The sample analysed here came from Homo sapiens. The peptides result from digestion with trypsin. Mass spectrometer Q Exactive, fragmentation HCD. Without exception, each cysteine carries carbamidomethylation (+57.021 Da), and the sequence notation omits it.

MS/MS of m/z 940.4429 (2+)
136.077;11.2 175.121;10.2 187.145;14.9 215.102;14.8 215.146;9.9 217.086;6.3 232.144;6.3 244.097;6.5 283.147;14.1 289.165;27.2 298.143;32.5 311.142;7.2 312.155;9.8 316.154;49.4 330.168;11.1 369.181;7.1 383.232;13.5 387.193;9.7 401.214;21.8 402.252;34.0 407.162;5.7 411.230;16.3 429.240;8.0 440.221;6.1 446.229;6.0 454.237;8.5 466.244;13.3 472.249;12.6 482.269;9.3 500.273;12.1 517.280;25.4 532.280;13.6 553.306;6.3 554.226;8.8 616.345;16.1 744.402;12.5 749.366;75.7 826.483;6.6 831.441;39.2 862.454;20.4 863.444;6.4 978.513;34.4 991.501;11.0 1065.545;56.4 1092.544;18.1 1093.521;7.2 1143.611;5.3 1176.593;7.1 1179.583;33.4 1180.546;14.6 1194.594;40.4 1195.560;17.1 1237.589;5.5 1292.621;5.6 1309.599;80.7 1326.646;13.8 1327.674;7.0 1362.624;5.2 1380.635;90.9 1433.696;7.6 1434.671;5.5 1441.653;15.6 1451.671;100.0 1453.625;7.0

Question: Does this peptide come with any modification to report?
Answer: None to report.

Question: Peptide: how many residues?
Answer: 15 residues long.

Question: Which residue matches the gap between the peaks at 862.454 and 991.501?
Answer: The step is 129.047; glutamate (E) has residue mass 129.043 and matches it.

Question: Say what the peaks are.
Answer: 175.12 is y1 +R | 466.24 is y3 +YQ | 749.37 is y6 +PAD | 862.45 is y7 +I | 991.50 is y8 +E | 1092.54 is y9 +T | 1179.58 is y10 +S | 1326.65 is y11 +F | 1441.65 is y12 +D | 311.14 is b2 +FY | 554.23 is b4 +QD | 1309.60 is y11-17 | 283.15 is a2 | 407.16 is int YQD | 411.23 is int EIPA | 136.08 is imm Y

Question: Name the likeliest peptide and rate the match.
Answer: {"FYQDFSTEIPADYQR": 0.99}

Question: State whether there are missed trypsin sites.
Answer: None present.

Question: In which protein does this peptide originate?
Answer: Secretory carrier-associated membrane protein 2 (SCAMP2, O15127), residues 133 to 147.